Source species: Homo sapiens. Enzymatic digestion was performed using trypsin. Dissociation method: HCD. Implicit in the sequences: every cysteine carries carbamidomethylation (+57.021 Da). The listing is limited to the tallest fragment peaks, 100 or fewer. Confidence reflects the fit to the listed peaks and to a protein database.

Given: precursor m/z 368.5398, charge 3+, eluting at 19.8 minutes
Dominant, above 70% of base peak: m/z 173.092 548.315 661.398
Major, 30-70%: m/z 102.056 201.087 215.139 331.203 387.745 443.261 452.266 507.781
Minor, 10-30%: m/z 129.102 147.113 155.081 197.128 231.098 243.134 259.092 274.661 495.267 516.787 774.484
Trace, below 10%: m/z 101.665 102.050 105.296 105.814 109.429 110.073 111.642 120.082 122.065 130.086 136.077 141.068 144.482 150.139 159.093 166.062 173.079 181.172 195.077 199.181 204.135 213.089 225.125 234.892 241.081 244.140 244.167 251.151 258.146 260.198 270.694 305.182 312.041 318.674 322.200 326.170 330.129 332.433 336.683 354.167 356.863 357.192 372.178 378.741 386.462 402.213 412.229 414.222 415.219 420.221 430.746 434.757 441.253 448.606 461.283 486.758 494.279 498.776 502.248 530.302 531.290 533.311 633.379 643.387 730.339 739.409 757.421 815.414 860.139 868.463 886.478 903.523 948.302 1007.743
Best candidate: AEELLSRTGK
Assignment confidence: high
Formula: C46H82N14O17; Calculated monoisotopic mass: 1102.5982 Da; Neutral mass: 1102.598 Da
Fragment ions: imm E at 102.056, y1-H2O at 129.102, y1-NH3 at 130.086, y1 at 147.113, a2 at 173.092, b2 at 201.087, y2 at 204.135, int EL-CO at 215.139, int EL-H2O at 225.125, int EE-CO at 231.098, int EE-H2O at 241.081, int EL at 243.134, int SR at 244.140, int EE at 259.092, y5++ at 274.661, y3 at 305.182, y6-H2O++ at 322.200, b3 at 330.129, y6++ at 331.203, int EEL-H2O at 354.167, int EEL at 372.178, y7-H2O++ at 378.741, y7++ at 387.745, int SRTG at 402.213, y8-H2O++ at 443.261, y8++ at 452.266, y4 at 461.283, y9-H2O++ at 507.781, y9++ at 516.787, y5-H2O at 530.302, y5-NH3 at 531.290, y5 at 548.315, y6-H2O at 643.387, y6 at 661.398, y7 at 774.484, y8 at 903.523